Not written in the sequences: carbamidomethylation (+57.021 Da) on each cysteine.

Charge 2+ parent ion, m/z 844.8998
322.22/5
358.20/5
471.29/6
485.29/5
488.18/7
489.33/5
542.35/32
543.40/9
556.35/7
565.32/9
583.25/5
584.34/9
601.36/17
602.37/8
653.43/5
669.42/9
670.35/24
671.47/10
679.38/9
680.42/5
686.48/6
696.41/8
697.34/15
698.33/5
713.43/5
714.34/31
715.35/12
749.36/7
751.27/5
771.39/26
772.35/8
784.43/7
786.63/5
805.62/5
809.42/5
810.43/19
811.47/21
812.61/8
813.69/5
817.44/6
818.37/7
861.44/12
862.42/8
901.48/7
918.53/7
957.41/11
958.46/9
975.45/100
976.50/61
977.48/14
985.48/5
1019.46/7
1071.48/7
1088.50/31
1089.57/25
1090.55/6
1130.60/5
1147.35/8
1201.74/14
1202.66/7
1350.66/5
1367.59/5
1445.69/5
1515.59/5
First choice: NEDELLFGTQGYFR
Confidence in the match: 99%
Mods: none; Bonds covered: 10 of 13; Taxon: Trypanosoma cruzi
Fragment matches: 322.22 y2; 471.29 b4-NH3; 485.29 y3; 488.18 b4; 542.35 y4; 543.40 y4 13C; 583.25 b5-H2O; 584.34 b5-NH3; 601.36 b5 or y10 2+; 670.35 y5; 671.47 y5 13C; 686.48 a6; 696.41 b6-H2O; 697.34 b6-NH3; 698.33 b6-NH3 13C; 714.34 b6; 715.35 b6 13C; 771.39 y6; 772.35 y6 13C; 810.43 y7-H2O; 811.47 y7-NH3; 812.61 y7-NH3 13C; 861.44 b7; 862.42 b7 13C; 901.48 b8-NH3; 918.53 b8; 957.41 y8-H2O; 975.45 y8; 976.50 y8 13C; 1019.46 b9; 1071.48 y9-NH3; 1088.50 y9; 1089.57 y9 13C; 1130.60 b10-NH3; 1201.74 y10; 1202.66 y10 13C; 1350.66 b12-NH3; 1367.59 b12; 1445.69 y12

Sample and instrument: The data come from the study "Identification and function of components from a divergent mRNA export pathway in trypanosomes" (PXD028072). Species: Trypanosoma cruzi Dm28c. Recorded for this sample: strain: Dm28c; genotype: wild type. Proteins were digested with trypsin. The instrument used was LTQ Orbitrap XL ETD. Fragments were measured at unit resolution, so match them within 0.5 m/z.